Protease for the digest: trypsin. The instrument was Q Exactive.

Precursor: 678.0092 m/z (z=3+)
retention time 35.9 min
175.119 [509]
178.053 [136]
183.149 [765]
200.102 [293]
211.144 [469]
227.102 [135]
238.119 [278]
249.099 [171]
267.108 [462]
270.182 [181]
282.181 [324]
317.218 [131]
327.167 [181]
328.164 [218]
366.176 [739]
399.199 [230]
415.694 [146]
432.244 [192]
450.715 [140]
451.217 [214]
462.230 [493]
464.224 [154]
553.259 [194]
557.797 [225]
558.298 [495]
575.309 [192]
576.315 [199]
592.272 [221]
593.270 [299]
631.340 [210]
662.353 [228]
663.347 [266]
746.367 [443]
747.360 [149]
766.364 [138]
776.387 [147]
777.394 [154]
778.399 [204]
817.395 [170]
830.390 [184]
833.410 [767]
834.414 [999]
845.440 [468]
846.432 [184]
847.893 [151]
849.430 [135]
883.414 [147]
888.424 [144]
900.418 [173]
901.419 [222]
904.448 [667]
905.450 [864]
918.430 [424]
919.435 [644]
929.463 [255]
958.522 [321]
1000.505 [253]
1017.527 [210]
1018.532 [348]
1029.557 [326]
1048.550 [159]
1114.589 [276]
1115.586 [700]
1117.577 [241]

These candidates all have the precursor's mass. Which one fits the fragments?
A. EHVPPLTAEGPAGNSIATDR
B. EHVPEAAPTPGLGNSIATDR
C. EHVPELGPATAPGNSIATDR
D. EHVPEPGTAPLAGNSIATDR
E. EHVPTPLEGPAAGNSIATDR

Candidate D, EHVPEPGTAPLAGNSIATDR.

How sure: confident
Assigned peaks: 175.119 (y1), 249.099 (b2-H2O), 267.108 (b2), 282.181 (int. APL), 327.167 (int. PGTA), 366.176 (b3), 450.715 (b9-H2O 2+), 462.230 (y4), 553.259 (int. PEPGTA), 557.797 (y11 2+), 575.309 (y5), 592.272 (b5), 662.353 (y6), 663.347 (y14-H2O 2+), 776.387 (y7), 777.394 (b16-NH3 2+), 833.410 (y8), 900.418 (b9-H2O), 904.448 (y9), 918.430 (b9), 929.463 (b19 2+), 1000.505 (y10-NH3), 1017.527 (y10), 1114.589 (y11)